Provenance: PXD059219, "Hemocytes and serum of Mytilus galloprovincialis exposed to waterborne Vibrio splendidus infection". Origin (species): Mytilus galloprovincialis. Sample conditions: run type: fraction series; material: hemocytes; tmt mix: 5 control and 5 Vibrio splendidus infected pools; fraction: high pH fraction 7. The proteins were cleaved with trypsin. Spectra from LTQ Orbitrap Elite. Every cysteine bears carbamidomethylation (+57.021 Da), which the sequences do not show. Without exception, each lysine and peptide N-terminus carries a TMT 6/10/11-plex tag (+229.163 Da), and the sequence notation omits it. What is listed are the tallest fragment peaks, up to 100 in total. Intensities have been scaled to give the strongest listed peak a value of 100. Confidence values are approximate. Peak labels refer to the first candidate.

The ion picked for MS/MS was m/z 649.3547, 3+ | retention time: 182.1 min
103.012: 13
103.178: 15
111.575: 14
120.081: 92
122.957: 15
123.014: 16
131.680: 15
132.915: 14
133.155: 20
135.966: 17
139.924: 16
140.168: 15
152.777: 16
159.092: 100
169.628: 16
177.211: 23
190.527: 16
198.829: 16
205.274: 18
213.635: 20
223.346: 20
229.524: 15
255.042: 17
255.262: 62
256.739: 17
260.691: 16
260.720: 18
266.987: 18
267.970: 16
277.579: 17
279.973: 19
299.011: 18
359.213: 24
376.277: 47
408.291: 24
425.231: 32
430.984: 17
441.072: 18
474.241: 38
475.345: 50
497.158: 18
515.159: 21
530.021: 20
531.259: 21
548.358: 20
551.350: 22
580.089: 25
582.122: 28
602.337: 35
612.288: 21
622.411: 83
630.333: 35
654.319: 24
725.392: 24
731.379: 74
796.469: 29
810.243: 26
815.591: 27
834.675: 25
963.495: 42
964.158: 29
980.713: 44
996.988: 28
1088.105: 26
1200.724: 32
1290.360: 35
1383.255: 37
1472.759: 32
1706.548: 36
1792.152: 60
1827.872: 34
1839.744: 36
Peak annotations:
| m/z | ion |
|---|---|
| 376.277 | y1 +K |
| 475.345 | y2 +V |
| 622.411 | y3 +F |
| 359.213 | b1 +E |
| 474.241 | b2 +D |
| 531.259 | b3 +G |
| 630.333 | b4 +V |
| 731.379 | b5 +T |
| 602.337 | a4 |
| 120.081 | imm F |
| 159.092 | imm W |
Match: EDGVTPYFWFVK (prob. 0.99)
Molecular formula: C90[13C]8H138N16[15N]2O23; Theoretical neutral mass: 1945.0391 Da; Mass error: +1.6 ppm; Cleavages seen: 8 of 11; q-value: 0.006; From protein: Translationally-controlled tumor protein homolog (TCTP, G9G141); Location: 152-163; Organism: Mytilus galloprovincialis; Measured neutral mass: 1945.042 Da; Order not shown by the fragments: P6-W9